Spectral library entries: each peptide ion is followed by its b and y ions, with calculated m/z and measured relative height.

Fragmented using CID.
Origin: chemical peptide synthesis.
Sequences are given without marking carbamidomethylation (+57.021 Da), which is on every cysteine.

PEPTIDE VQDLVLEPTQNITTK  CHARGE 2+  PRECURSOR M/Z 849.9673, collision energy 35
248.160	1	y2
343.161	6	b3
349.208	5	y3
403.224	1	y7 2+
451.751	1	y8 2+
456.245	9	b4
462.292	1	y4
516.272	1	y9 2+
555.314	11	b5
576.335	3	y5
622.348	1	y11 2+
668.398	13	b6
678.890	1	y12 2+
704.394	2	y6
736.404	3	y13 2+
797.440	36	b7
800.433	2	y14 2+
805.441	2	y7
894.493	1	b8
902.494	100	y8
995.541	1	b9
1031.537	47	y9
1123.599	3	b10
1144.621	60	y10
1237.642	1	b11
1243.689	13	y11
1350.726	6	b12
1356.773	2	y12
1451.774	1	b13
1471.800	4	y13
1552.822	1	b14

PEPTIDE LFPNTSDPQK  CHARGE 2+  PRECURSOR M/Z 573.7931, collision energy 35
261.160	8	b2
275.171	1	y2
287.645	1	y5 2+
338.169	1	y6 2+
358.213	1	b3
372.224	8	y3
395.190	1	y7 2+
443.717	100	y8 2+
472.255	1	b4
487.251	1	y4
517.251	2	y9 2+
660.335	1	b6
675.331	1	y6
775.362	3	b7
789.374	1	y7
872.415	1	b8
886.427	34	y8
1000.473	1	b9
1033.495	1	y9

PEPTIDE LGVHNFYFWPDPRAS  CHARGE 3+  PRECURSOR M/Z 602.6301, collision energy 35
171.113	1	b2
177.087	1	y2
204.124	1	b4 2+
261.145	1	b5 2+
270.181	2	b3
273.138	1	y5 2+
321.664	39	y6 2+
333.188	1	y3
407.240	13	b4
414.704	26	y7 2+
416.211	3	b7 2+
430.241	58	y4
489.745	12	b8 2+
521.283	3	b5
569.769	33	y9 2+
582.785	40	b9 2+
631.311	11	b10 2+
642.321	100	y6
643.304	35	y10 2+
668.352	2	b6
688.825	19	b11 2+
700.325	1	y11 2+
737.351	2	b12 2+
815.402	1	b13 2+
818.389	2	y13 2+
828.400	10	y7
831.415	5	b7
850.920	3	b14 2+
975.468	5	y8
978.483	21	b8
1138.532	1	y9
1164.562	20	b9
1285.600	1	y10
1376.642	1	b11

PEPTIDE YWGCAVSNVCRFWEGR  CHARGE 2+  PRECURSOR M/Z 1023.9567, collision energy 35
350.150	7	b2
361.183	8	y3
407.171	6	b3
547.262	22	y4
555.269	23	y8 2+
567.202	5	b4
612.291	4	y9 2+
638.239	14	b5
655.807	13	y10 2+
677.295	8	b11 2+
694.331	40	y5
705.341	17	y11 2+
737.308	17	b6
740.859	21	y12 2+
750.829	14	b12 2+
824.340	6	b7
849.385	66	y14 2+
850.432	26	y6
908.390	24	b14 2+
938.383	62	b8
942.425	35	y15 2+
1037.451	2	b9
1109.531	22	y8
1197.482	10	b10
1223.574	8	y9
1310.606	13	y10
1353.583	29	b11
1409.674	4	y11
1480.711	5	y12
1500.651	15	b12
1686.730	12	b13
1697.764	2	y14
1815.773	100	b14
1872.794	36	b15
1883.843	1	y15

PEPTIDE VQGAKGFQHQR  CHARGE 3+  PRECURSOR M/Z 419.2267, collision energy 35
152.092	1	y2 2+
175.119	1	y1
220.622	1	y3 2+
228.134	8	b2
271.158	1	b6 2+
284.651	1	y4 2+
285.156	1	b3
303.178	1	y2
344.692	1	b7 2+
356.193	1	b4
358.185	1	y5 2+
386.696	7	y6 2+
408.722	1	b8 2+
440.236	3	y3
450.744	2	y7 2+
477.251	1	b9 2+
486.262	2	y8 2+
514.773	100	y9 2+
541.281	1	b10 2+
541.309	1	b6
568.295	1	y4
578.802	12	y10 2+
688.378	1	b7
715.363	1	y5
772.385	1	y6
816.436	1	b8
900.480	1	y7
953.495	1	b9

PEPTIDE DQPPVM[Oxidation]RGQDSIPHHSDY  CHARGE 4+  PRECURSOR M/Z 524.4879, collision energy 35
182.081	7	y1
244.093	100	b2
252.442	1	y6 3+
261.103	1	y4 2+
290.136	1	y7 3+
297.108	1	y2
319.147	1	y8 3+
329.633	1	y5 2+
341.146	3	b3
357.489	1	y9 3+
378.159	14	y6 2+
384.140	1	y3
400.176	4	y10 3+
419.183	1	y11 3+
420.705	3	b7 2+
434.701	4	y7 2+
438.198	3	b4
449.216	9	b8 2+
471.216	5	y12 3+
478.217	15	y8 2+
513.245	9	b9 2+
525.584	1	b14 3+
535.731	2	y9 2+
537.267	1	b5
553.251	4	y14 3+
570.759	5	b10 2+
571.271	8	b15 3+
599.760	2	y10 2+
617.953	32	y16 3+
628.271	8	y11 2+
638.623	16	b17 3+
658.258	2	y5
660.639	2	y17 3+
670.817	5	b12 2+
684.302	1	b6
706.321	1	y12 2+
719.343	2	b13 2+
755.311	16	y6
779.839	1	y13 2+
829.373	1	y14 2+
840.403	1	b7
856.402	1	b15 2+
868.395	4	y7
877.899	1	y15 2+
897.425	1	b8
899.918	1	b16 2+
955.427	1	y8
957.432	1	b17 2+
1025.483	1	b9
1070.454	1	y9
1411.635	1	y12

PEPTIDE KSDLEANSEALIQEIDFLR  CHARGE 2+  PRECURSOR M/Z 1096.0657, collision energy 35
331.161	3	b3
435.271	37	y3
444.245	3	b4
523.243	1	b10 2+
550.298	20	y4
573.288	11	b5
579.786	1	b11 2+
609.348	1	y10 2+
636.328	1	b12 2+
644.325	14	b6
663.382	25	y5
700.357	1	b13 2+
717.385	1	y12 2+
758.368	10	b7
764.878	1	b14 2+
774.407	5	y13 2+
792.425	41	y6
845.400	7	b8
878.934	1	b16 2+
920.484	92	y7
952.468	2	b17 2+
974.443	24	b9
988.502	1	y17 2+
1009.010	1	b18 2+
1033.568	100	y8
1045.480	23	b10
1146.652	73	y9
1158.564	38	b11
1217.689	94	y10
1271.648	60	b12
1346.731	43	y11
1399.706	18	b13
1433.763	73	y12
1528.749	17	b14
1547.806	64	y13
1618.844	81	y14
1641.833	21	b15
1747.886	31	y15
1756.860	41	b16
1860.970	27	y16
1903.928	5	b17
1975.997	8	y17

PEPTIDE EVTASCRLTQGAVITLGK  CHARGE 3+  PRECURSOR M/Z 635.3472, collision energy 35
204.134	2	y2
229.118	4	b2
266.179	2	y5 2+
317.218	5	y3
330.166	4	b3
379.742	3	y8 2+
401.203	7	b4
402.687	4	b7 2+
418.266	17	y4
459.229	4	b8 2+
488.235	13	b5
494.295	11	y10 2+
509.753	11	b9 2+
531.350	35	y5
550.837	18	y11 2+
602.293	92	b11 2+
628.888	37	y12 2+
630.419	15	y6
687.346	16	b13 2+
701.456	40	y7
708.903	31	y13 2+
743.888	8	b14 2+
752.419	71	y14 2+
758.477	58	y8
787.938	28	y15 2+
794.412	5	b15 2+
804.367	3	b7
838.462	100	y16 2+
879.464	7	b17 2+
886.536	28	y9
917.451	3	b8
987.583	8	y10
1018.499	3	b9
1100.667	2	y11
1203.579	10	b11
1256.769	3	y12
1486.768	1	b14

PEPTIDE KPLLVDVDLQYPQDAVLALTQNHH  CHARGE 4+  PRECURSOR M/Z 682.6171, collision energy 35
204.093	1	y3 2+
212.766	1	y5 3+
226.155	1	b2
250.461	1	y6 3+
268.122	1	y4 2+
274.140	1	y7 3+
293.136	1	y2
318.646	1	y5 2+
333.713	1	b6 2+
339.239	1	b3
375.188	1	y6 2+
383.247	1	b7 2+
406.879	1	y11 3+
407.179	1	y3
410.707	1	y7 2+
440.761	2	b8 2+
449.565	1	y12 3+
452.323	3	b4
467.249	1	y8 2+
481.916	19	y13 3+
497.303	3	b9 2+
535.237	1	y4
536.271	18	y14 3+
551.392	3	b5
552.301	5	y10 2+
561.332	14	b10 2+
578.957	6	y15 3+
609.815	1	y11 2+
616.651	8	y16 3+
636.285	2	y5
642.864	22	b11 2+
654.994	1	y17 3+
666.419	2	b6
673.844	2	y12 2+
688.017	1	y18 3+
691.390	1	b12 2+
722.371	100	y13 2+
726.359	1	y19 3+
749.369	1	y6
755.419	1	b13 2+
759.382	1	y20 3+
765.487	2	b7
797.076	1	y21 3+
803.902	74	y14 2+
812.933	1	b14 2+
820.406	1	y7
834.771	1	y22 3+
848.451	1	b15 2+
858.130	1	b23 3+
867.932	31	y15 2+
880.514	7	b8
897.985	1	b16 2+
924.474	3	y16 2+
933.490	1	y8
954.527	1	b17 2+
981.987	3	y17 2+
993.598	5	b9
1031.521	1	y18 2+
1032.558	1	y9
1046.588	1	b19 2+
1097.112	1	b20 2+
1103.596	1	y10
1121.656	5	b10
1138.569	1	y20 2+
1195.111	1	y21 2+
1218.623	1	y11
1284.720	2	b11
1286.692	1	b23 2+
1443.734	1	y13

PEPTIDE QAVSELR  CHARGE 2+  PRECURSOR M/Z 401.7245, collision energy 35
175.119	19	y1
200.103	8	b2
252.642	3	y4 2+
288.203	81	y2
299.171	8	b3
302.177	41	y5 2+
337.695	2	y6 2+
386.203	8	b4
417.246	30	y3
504.278	100	y4
515.246	19	b5
603.346	19	y5
628.330	4	b6
674.383	6	y6

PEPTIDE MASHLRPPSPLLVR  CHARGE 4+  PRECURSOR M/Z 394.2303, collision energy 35
137.597	1	y2 2+
175.119	3	y1
194.139	3	y3 2+
203.085	1	b2
214.092	1	b4 2+
250.681	1	y4 2+
265.143	1	b7 3+
270.634	1	b5 2+
274.187	20	y2
290.117	1	b3
297.494	1	b8 3+
299.208	18	y5 2+
326.504	9	b9 3+
342.724	2	y6 2+
345.554	1	y9 3+
348.684	2	b6 2+
358.855	7	b10 3+
387.271	67	y3
397.211	1	b7 2+
427.176	1	b4
428.935	5	y11 3+
439.777	1	y8 2+
445.737	1	b8 2+
457.945	16	y12 3+
467.267	1	b13 3+
481.625	100	y13 3+
489.253	60	b9 2+
500.355	8	y4
517.827	1	y9 2+
537.779	12	b10 2+
540.260	1	b5
574.369	3	y10 2+
594.321	43	b11 2+
597.408	4	y5
642.899	1	y11 2+
650.863	2	b12 2+
684.440	1	y6
686.415	1	y12 2+
696.361	1	b6
721.933	1	y13 2+
793.414	1	b7
878.546	1	y8
977.499	1	b9